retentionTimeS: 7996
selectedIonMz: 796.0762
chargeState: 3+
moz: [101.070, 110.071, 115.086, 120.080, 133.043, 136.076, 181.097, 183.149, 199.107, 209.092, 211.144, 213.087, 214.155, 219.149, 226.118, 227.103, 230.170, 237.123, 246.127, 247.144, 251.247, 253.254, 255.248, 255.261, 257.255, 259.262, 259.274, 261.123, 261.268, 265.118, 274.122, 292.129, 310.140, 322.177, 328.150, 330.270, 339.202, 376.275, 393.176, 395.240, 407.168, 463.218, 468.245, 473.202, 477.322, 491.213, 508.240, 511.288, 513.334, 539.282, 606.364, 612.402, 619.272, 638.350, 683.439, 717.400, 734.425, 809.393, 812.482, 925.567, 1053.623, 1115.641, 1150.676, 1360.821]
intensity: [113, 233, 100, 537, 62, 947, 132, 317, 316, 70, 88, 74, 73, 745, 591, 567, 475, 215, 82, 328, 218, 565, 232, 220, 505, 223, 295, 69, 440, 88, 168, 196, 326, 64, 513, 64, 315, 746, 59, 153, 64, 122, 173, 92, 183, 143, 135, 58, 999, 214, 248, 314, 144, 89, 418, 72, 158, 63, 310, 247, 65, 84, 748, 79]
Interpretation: LC(+57.02)VGVFHGPDPLC(+57.02)SIQETK(+229.16) (0.85)
Formula: C102[13C]4H169N26[15N]O31S2; Precursor mass error: +1.8 ppm; Bond coverage: 5 of 18; Source protein: Phosphatidylinositol-4,5-bisphosphate 3-kinase (MGAL_10B022355, A0A8B6BRR8); Protein's organism: Mytilus galloprovincialis; Precursor neutral mass: 2385.207 Da; Order not shown by the fragments: L1-C2, V3-I15
Ion assignments:
  376.275 y1 +K(+229.16)
  477.322 y2 +T
  606.364 y3 +E
  734.425 y4 +Q
  274.122 b2 +LC(+57.02)
  717.400 y4-NH3
  246.127 a2
  101.070 immonium Q
  110.071 immonium H
  120.080 immonium F
  133.043 immonium C(cam)
  230.170 whole tag

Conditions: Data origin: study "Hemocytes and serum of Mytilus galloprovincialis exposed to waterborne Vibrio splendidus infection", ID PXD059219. The sample is from Mytilus galloprovincialis. Sample conditions: run type: fraction series; material: hemocytes; tmt mix: 5 control and 5 Vibrio splendidus infected pools; fraction: high pH fraction 5. Proteolysis: trypsin. These spectra were measured on LTQ Orbitrap Elite.